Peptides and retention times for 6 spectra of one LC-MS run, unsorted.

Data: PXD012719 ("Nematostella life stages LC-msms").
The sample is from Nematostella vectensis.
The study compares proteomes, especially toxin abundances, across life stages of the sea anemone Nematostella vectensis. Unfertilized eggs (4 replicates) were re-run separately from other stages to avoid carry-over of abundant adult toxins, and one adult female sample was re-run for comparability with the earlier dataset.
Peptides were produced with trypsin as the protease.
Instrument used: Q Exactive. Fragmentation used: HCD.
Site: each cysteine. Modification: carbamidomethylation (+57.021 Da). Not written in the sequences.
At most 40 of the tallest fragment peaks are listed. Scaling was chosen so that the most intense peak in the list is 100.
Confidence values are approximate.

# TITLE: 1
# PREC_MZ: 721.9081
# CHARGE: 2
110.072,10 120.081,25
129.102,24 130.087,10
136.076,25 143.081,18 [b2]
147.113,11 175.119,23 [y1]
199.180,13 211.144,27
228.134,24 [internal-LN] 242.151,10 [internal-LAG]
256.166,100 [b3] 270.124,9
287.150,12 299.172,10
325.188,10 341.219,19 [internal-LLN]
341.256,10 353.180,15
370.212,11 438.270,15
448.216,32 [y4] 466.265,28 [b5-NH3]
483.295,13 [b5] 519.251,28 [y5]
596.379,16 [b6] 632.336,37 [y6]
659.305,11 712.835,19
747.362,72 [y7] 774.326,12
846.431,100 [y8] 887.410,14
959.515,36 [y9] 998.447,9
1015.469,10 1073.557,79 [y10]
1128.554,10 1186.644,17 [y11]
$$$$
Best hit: AALLNLVDLAGSER at M+1
Conf.: 0.90
Runners-up: nothing close
Recorded at 113.6 min

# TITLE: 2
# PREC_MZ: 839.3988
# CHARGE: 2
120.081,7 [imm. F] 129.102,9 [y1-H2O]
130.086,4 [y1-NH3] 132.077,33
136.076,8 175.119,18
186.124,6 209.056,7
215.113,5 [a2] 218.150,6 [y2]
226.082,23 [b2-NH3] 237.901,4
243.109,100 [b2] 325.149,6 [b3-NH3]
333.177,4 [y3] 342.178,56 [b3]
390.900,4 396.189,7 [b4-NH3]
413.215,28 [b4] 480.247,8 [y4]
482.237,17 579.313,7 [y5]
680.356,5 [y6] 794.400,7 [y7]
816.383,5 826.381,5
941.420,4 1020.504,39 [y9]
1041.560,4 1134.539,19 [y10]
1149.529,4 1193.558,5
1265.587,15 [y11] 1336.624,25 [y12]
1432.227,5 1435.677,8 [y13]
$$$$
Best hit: NQVAMNPENTVFDAK
Conf.: 0.99
Runners-up: nothing close
Recorded at 77.6 min

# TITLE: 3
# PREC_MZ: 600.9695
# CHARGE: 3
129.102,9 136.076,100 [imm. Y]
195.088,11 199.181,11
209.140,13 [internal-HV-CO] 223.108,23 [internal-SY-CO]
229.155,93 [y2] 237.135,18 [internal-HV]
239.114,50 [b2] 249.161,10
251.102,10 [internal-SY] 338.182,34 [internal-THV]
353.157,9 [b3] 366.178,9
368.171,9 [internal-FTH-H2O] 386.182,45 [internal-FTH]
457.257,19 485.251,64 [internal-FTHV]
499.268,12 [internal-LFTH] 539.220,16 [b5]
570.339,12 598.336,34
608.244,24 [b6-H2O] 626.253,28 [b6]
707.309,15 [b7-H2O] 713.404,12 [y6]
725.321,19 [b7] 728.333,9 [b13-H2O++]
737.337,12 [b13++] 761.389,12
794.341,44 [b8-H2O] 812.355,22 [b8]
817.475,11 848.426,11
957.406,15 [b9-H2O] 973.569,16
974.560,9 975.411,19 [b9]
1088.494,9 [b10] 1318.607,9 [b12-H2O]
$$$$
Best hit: THNGESVSYLFTHVPL
Conf.: 0.99
Runners-up: nothing close
Recorded at 102.5 min

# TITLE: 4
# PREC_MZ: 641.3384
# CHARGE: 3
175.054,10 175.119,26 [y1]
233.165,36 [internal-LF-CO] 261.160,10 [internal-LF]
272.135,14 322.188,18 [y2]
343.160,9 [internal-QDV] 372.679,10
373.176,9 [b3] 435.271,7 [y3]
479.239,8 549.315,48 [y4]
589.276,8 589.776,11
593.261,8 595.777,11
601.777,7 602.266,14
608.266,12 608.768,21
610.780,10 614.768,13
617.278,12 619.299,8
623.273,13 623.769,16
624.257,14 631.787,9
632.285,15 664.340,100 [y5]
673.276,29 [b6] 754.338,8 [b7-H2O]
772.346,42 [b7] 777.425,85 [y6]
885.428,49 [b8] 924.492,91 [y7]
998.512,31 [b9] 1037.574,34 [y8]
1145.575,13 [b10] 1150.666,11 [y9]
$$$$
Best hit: DKEGQDVLLFIDNIFR
Conf.: 0.99
Runners-up: nothing close
Recorded at 149.8 min

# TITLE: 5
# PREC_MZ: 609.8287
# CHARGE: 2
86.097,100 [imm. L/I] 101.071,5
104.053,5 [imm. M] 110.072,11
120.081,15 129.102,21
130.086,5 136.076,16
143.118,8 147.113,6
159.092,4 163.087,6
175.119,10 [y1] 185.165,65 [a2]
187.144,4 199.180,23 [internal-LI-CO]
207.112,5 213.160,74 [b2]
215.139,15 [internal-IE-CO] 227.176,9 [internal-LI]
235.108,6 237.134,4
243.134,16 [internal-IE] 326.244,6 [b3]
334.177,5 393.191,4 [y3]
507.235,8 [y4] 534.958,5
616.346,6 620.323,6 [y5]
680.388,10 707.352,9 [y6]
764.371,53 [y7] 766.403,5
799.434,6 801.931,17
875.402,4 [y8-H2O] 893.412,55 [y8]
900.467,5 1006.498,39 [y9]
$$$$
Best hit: VLIEGSINSMR
Conf.: 0.99
Runners-up: nothing close
Recorded at 73.4 min

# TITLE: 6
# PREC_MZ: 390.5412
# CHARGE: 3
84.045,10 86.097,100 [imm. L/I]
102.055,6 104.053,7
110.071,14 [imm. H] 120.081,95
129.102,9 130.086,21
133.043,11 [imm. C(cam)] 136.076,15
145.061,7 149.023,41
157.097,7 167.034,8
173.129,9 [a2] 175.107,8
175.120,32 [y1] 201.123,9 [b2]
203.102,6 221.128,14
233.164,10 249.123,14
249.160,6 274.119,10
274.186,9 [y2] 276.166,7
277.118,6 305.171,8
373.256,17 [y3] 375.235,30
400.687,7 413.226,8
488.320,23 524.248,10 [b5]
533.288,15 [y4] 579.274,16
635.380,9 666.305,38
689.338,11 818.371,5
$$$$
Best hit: SIHDALCVVR
Conf.: 0.99
Runners-up: nothing close
Recorded at 56.8 min